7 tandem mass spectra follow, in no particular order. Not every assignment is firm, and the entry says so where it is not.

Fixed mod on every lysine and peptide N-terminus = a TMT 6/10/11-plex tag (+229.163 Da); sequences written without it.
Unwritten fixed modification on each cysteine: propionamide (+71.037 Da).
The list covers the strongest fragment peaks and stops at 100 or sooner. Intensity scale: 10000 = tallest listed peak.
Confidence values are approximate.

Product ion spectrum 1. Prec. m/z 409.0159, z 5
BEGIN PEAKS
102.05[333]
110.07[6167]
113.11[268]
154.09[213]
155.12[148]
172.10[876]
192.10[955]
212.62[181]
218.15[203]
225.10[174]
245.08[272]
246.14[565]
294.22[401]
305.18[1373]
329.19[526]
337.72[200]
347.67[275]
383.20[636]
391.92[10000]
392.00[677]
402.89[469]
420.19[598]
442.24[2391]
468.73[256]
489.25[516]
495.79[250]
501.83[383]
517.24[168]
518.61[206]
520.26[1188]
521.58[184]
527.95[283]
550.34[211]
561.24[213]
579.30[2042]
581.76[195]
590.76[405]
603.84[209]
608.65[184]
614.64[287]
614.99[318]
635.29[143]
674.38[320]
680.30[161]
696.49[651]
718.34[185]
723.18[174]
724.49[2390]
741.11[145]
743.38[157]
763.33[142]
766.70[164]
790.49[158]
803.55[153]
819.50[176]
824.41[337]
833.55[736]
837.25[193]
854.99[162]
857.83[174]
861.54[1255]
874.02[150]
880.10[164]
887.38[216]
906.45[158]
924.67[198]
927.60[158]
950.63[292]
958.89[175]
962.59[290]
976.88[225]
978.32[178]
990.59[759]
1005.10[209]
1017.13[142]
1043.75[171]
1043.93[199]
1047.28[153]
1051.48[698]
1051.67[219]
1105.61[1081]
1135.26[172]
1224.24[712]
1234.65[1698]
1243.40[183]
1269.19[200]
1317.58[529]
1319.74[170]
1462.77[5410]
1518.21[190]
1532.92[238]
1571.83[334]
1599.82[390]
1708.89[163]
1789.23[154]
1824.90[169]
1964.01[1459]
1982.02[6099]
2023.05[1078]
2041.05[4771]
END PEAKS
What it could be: unidentified

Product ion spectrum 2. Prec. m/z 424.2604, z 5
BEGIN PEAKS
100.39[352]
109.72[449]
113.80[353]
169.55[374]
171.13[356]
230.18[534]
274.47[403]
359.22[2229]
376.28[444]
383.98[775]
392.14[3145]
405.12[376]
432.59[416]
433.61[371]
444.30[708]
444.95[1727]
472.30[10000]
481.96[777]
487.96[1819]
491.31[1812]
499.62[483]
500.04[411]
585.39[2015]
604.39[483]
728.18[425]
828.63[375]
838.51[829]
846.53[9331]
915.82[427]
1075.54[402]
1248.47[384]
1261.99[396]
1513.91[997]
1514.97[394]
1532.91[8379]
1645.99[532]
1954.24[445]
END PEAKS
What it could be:
* ELIAEHKPHIDK (95%)
Peaks accounted for: 359.22 [b1]; 376.28 [y1]; 444.30 [a2]; 444.95 [y7^3]; 472.30 [b2]; 487.96 [y8^3]; 491.31 [y2]; 585.39 [b3]; 604.39 [y3]; 838.51 [y5]; 1513.91 [b9]; 1532.91 [y9]; 1645.99 [y10]

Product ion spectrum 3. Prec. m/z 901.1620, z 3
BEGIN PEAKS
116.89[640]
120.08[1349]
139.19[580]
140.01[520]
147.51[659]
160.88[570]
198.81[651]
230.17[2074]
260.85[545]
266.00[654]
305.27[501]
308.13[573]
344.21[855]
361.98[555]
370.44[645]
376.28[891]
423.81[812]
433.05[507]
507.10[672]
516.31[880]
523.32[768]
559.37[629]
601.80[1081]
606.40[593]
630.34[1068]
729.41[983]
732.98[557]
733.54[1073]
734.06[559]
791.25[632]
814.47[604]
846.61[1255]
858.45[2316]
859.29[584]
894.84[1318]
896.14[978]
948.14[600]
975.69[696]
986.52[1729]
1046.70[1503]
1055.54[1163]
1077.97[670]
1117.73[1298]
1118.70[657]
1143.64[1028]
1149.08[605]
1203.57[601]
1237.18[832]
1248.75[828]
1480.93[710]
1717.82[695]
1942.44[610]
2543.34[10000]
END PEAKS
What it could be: none found

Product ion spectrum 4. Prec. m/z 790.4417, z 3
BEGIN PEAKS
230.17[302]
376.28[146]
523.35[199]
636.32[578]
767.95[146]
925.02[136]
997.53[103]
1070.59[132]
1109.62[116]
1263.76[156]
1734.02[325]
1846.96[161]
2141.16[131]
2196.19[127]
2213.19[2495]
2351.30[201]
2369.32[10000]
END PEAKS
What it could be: no confident match

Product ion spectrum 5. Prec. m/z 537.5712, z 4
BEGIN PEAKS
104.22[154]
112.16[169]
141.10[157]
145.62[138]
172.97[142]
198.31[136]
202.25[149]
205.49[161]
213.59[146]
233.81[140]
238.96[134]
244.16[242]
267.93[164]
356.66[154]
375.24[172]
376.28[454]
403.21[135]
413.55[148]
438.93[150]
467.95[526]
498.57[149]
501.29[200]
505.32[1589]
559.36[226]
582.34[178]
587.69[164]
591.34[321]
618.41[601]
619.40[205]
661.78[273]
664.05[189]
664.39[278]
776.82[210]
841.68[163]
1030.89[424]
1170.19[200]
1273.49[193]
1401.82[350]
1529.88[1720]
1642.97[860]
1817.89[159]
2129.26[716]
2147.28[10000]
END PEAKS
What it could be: unknown

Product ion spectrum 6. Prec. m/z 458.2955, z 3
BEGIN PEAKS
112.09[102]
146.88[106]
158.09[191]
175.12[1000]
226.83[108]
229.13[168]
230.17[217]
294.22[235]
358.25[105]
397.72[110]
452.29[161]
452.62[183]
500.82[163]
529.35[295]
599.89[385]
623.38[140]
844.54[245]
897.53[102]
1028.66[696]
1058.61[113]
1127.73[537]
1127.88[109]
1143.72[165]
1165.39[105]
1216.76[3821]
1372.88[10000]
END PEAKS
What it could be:
* KQEALVAR (90%)
Peaks accounted for: 112.09 [imm. R-NH3]; 158.09 [y1-NH3]; 175.12 [y1]; 229.13 [y2-NH3]; 230.17 [tag ion]; 294.22 [b1^2]; 358.25 [b2^2]; 452.29 [prec-H2O^3]; 452.62 [prec-NH3^3]; 529.35 [y5]; 599.89 [b7^2]; 844.54 [b3]; 1028.66 [b5]; 1127.73 [b6]; 1372.88 [prec]

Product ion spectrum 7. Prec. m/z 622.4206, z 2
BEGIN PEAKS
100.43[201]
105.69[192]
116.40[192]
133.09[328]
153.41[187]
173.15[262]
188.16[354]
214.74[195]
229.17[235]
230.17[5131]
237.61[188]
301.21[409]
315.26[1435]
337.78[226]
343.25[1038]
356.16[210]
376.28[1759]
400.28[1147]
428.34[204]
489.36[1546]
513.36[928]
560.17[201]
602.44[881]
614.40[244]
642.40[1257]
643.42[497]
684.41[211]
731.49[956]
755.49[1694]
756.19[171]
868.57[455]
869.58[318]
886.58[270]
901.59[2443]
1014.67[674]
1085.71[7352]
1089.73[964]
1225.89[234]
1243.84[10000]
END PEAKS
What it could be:
* IGIEIIK (90%)
Peaks accounted for: 230.17 [tag ion]; 315.26 [a1]; 343.25 [b1]; 376.28 [y1]; 400.28 [b2]; 489.36 [y2]; 513.36 [b3]; 602.44 [y3]; 642.40 [b4]; 731.49 [y4]; 755.49 [b5]; 868.57 [b6]; 901.59 [y6]; 1243.84 [prec]

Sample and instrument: Origin (species): Mus musculus. The digesting enzyme was trypsin. The instrument in this experiment was LTQ Orbitrap Velos. Multiply charged fragments may be listed at their singly charged m/z, since the data were charge-deconvoluted.